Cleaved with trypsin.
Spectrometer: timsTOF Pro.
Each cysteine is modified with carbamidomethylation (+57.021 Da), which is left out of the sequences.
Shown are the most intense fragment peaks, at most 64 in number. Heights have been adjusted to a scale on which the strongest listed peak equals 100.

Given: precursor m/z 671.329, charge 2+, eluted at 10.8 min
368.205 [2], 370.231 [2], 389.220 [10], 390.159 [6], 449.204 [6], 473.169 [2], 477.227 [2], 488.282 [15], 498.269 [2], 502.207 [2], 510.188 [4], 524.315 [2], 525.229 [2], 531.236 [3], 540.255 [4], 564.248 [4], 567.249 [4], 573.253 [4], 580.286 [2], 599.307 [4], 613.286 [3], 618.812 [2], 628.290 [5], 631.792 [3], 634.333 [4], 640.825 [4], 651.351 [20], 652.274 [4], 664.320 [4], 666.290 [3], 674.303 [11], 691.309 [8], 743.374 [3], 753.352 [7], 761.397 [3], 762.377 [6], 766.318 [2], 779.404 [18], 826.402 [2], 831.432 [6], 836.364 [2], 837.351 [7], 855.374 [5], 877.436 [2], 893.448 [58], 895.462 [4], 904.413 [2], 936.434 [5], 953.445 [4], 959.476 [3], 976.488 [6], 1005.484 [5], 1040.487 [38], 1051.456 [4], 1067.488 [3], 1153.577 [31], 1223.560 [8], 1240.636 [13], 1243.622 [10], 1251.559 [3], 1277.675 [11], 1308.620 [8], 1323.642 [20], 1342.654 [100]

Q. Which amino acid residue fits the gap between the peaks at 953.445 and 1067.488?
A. The separation is 114.043, consistent with asparagine (N) at residue mass 114.043.

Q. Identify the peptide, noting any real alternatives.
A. TSLM[Oxidation]NQYVNQK (confidence 99%)

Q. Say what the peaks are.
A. {"389.220": "y3", "449.204": "b4", "488.282": "y4", "651.351": "y5", "691.309": "b6", "762.377": "y6-NH3", "779.404": "y6", "836.364": "b7-H2O", "837.351": "b7-NH3", "893.448": "y7", "953.445": "b8", "976.488": "y8-CH4SO", "1040.487": "y8", "1067.488": "b9", "1153.577": "y9", "1223.560": "y10-NH3"}

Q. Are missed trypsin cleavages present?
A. Zero.

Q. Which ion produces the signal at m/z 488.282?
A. m/z 488.282 represents y4, namely the last 4 residues (VNQK), charge 1+.

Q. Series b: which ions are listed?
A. b4, b6, b8 and b9.

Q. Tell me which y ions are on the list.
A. y3, y4, y5, y6, y7, y8 and y9.